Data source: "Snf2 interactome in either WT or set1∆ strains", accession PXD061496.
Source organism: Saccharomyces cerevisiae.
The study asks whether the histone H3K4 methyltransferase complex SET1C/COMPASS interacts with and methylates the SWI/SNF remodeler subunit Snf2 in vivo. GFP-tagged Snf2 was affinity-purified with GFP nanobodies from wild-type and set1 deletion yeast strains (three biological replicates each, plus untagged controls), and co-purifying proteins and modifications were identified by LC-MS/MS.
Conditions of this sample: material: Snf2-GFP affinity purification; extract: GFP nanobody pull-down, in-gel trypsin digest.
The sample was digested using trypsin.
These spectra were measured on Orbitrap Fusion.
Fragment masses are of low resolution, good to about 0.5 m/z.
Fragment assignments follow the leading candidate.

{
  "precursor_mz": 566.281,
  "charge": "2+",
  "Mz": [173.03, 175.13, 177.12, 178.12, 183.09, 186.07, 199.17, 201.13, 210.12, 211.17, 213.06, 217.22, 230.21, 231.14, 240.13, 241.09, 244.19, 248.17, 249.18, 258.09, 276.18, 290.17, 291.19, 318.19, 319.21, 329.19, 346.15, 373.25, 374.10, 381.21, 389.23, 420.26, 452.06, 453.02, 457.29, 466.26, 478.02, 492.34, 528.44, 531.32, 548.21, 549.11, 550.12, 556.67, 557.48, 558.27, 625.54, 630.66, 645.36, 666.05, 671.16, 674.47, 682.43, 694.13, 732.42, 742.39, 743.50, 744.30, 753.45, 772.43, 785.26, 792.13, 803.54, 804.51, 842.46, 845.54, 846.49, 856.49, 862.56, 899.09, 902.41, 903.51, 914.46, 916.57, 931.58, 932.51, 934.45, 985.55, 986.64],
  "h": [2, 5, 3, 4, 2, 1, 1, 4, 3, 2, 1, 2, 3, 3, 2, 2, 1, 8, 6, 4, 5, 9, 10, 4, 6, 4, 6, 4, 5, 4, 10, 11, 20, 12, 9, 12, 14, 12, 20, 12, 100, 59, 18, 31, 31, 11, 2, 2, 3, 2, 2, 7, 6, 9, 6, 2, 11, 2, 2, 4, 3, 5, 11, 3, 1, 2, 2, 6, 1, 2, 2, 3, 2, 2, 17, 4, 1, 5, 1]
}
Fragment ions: [(276.18, "y2 +EK"), (389.23, "y3 +I"), (674.47, "y5 +D[Carbamidomethyl]I"), (803.54, "y6 +E"), (931.58, "y7 +Q"), (466.26, "y7 2+"), (201.13, "b2 +AE"), (329.19, "b3 +Q"), (743.50, "b6 +ED[Carbamidomethyl]I"), (856.49, "b7 +I"), (985.55, "b8 +E"), (914.46, "y7-NH3"), (457.29, "y7-H2O 2+"), (183.09, "b2-H2O"), (804.51, "y6 13C"), (932.51, "y7 13C"), (986.64, "b8 13C")]
Top candidate: AEQED[Carbamidomethyl]IIEK
Estimated confidence: 0.70
Observed mass: 1130.547 Da